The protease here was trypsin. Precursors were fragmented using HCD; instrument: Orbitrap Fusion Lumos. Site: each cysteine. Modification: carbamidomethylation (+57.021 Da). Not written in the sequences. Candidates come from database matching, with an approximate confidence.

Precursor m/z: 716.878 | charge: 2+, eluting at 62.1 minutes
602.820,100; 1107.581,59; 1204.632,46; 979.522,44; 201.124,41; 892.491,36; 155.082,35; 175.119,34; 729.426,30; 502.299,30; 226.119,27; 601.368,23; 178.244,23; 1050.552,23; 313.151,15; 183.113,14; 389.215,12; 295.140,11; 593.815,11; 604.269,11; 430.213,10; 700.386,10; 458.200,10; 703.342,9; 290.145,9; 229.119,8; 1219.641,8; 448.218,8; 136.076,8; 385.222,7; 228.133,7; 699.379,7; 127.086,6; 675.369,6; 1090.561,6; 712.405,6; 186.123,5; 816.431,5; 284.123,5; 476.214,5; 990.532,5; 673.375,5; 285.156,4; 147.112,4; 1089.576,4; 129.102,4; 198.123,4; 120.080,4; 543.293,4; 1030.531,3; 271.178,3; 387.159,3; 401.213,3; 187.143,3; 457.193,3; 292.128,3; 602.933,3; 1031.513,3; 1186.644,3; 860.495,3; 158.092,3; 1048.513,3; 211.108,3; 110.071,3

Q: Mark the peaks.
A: y1 +R (175.119) | y2 +D (290.145) | y3 +V (389.215) | y4 +L (502.299) | y5 +V (601.368) | y6 +Q (729.426) | y7 +Y (892.491) | y8 +S (979.522) | y9 +A (1050.552) | y10 +G (1107.581) | y11 +P (1204.632) | y11(2+) (602.820) | b2 +EV (229.119) | y1-NH3 (158.092) | y6-NH3 (712.405) | y10-H2O (1089.576) | y10-NH3 (1090.561) | y11-H2O(2+) (593.815) | b2-H2O (211.108) | a2 (201.124) | int(PG-CO) (127.086) | int(PG) (155.082) | int(PGA) (226.119) | int(QV) (228.133) | int(YQ) (292.128) | int(PGAS) (313.151) | int(PGASY) (476.214) | imm Y (136.076)

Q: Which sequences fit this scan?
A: EVPGASYQVLVDR
Est. probability: 0.99
Competing matches: none

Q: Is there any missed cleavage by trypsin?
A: The peptide contains none.

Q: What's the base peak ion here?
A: It is y11(2+) at m/z 602.820: the last 11 residues (PGASYQVLVDR), charge 2+.

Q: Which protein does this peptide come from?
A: UDP-N-acetylmuramoyl-L-alanyl-D-glutamate--2,6-diaminopimelate ligase (murE, Q2RK84), residues 428 to 440; the same sequence is also encoded elsewhere (other genes: 1).